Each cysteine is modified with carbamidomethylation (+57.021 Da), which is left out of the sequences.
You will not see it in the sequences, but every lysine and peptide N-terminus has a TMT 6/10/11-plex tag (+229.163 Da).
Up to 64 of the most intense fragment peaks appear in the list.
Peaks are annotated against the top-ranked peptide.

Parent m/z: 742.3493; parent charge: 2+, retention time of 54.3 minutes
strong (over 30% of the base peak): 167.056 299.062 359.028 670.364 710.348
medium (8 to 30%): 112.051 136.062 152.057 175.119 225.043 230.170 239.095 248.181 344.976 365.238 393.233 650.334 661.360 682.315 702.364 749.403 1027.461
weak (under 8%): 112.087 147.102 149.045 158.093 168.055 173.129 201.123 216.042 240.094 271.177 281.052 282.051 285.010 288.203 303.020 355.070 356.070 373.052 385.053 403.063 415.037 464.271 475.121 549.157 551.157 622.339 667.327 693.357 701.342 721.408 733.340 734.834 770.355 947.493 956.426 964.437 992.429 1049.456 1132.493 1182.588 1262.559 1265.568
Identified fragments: y1 +R (175.119), y2 +I (288.203), b1 +Y (393.233), b2 +A (464.271), b4 +GE (650.334), b5 +V (749.403), b6 +Y[+79.9663] (992.429), b7 +G (1049.456), y1-NH3 (158.093), y2-NH3 (271.177), y6-CH4SO (770.355), y8-CH4SO (956.426), y9-CH4SO (1027.461), b8-CH4SO (1132.493), a1 (365.238), a4 (622.339), a5 (721.408), a6 (964.437), p-H3PO4 2+ (693.357), p-CH4SO 2+ (710.348), p-H2O 2+ (733.340), immonium R-NH3 (112.087), immonium Y(ph) (216.042), whole tag (230.170)
Sequence: YAGEVY[+79.9663]GM[+15.9949]IR (99%)
Mods: phosphorylation on Y6 and oxidation on M8 | Formula: C60[13C]4H100N14[15N]O21PS | Precursor mass error: +4.0 ppm | Bond coverage: 8 of 9 | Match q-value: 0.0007 | Measured neutral mass: 1482.684 Da | Order taken from the database: G3-E4

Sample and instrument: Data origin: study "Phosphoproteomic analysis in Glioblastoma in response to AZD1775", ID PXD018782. Biological source: Homo sapiens. Experimental condition: strain: patient-derived xenograft line GBM22; material: glioblastoma xenograft tumour tissue; health: glioblastoma; method: TMT6plex labelling. Proteolytic enzyme: trypsin. Note that fragmentation was by HCD.